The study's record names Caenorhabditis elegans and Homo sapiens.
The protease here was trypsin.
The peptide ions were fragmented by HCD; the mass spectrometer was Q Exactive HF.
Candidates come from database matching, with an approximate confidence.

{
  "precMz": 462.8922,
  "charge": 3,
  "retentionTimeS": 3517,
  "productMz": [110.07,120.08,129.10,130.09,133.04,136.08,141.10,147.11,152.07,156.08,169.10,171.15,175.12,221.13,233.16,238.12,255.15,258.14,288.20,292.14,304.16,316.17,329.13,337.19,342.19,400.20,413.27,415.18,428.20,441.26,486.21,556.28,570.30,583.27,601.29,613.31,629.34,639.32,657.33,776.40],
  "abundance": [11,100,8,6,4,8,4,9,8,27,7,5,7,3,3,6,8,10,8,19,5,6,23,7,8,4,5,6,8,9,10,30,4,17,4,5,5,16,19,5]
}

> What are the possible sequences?
1. RANVDTFPAC[Carbamidomethyl]VH: 99%

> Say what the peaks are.
immonium H	110.07
immonium F	120.08
immonium C(cam)	133.04
PA-CO internal	141.10
y1	156.08
PA internal	169.10
b4(2+)	221.13
y2	255.15
y5(2+)	292.14
PAC[Carbamidomethyl] internal	329.13
b3	342.19
a4	413.27
y3	415.18
PAC[Carbamidomethyl]V internal	428.20
b4	441.26
y4	486.21
b5	556.28
y5	583.27
a6	629.34
b6-H2O	639.32
b6	657.33

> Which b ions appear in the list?
b3, b4, b5 and b6.

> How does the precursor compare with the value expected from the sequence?
The m/z calculates to 462.8909, so the error is +2.7 ppm.